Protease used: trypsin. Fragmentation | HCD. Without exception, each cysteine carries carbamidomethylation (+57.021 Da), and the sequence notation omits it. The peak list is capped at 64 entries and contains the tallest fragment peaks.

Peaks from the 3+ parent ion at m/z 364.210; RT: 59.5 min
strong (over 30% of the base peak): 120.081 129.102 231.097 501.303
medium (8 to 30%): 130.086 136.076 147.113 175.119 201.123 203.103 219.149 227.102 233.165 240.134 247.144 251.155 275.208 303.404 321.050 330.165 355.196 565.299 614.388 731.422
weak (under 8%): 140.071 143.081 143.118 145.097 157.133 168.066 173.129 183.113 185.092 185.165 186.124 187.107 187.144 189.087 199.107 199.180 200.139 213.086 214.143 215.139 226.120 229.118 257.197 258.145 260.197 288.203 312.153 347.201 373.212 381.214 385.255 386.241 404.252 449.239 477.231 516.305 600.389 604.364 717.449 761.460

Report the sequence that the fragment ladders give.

The 3+ precursor at m/z 364.210 corresponds to a neutral mass of 1089.608 Da.

The y series goes from the C-terminus, and its starting value is water plus a proton (19.018):
y1 147.113: +128.095 = K
y2 275.208: +128.095 = K
y3 404.252: +129.044 = E
y4 501.303: +97.051 = P
y5 614.388: +113.085 = L/I
y6 761.460: +147.072 = F
From the end of the y ladder to the whole peptide (MH+): 329.16 = a gap that this step does not resolve

The b ions, taken from the N-terminus, build up from a proton (1.007):
b2 231.097: +230.090 = maybe E + T, or M + V; order not shown
b3 330.165: +99.068 = V
b4 477.231: +147.066 = F

Together the steps give [230.090 Da]VFLPEKK, with each open stretch written as its mass. Read L as L or I.

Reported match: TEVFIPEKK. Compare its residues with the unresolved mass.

- TE: calculated 230.090, observed 230.090
Total: 1089.607 Da calculated, 1089.608 Da from the precursor.

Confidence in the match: high, 99%
Fragment assignments: immonium F = 120.08, y1-H2O = 129.10, y1-NH3 = 130.09, y1 = 147.11, internal PE-CO = 199.11, internal EV-CO = 201.12, a2 = 203.10, b2-H2O = 213.09, internal VF-CO = 219.15, internal PE = 227.10, internal EV = 229.12, b2 = 231.10, internal EK-H2O = 240.13, internal VF = 247.14, y4++ = 251.16, y2-H2O = 257.20, internal EK = 258.15, y2 = 275.21, b3-H2O = 312.15, b3 = 330.17, internal PEK = 355.20, y3-H2O = 386.24, y3 = 404.25, a4 = 449.24, b4 = 477.23, y4 = 501.30, y5 = 614.39, y6 = 761.46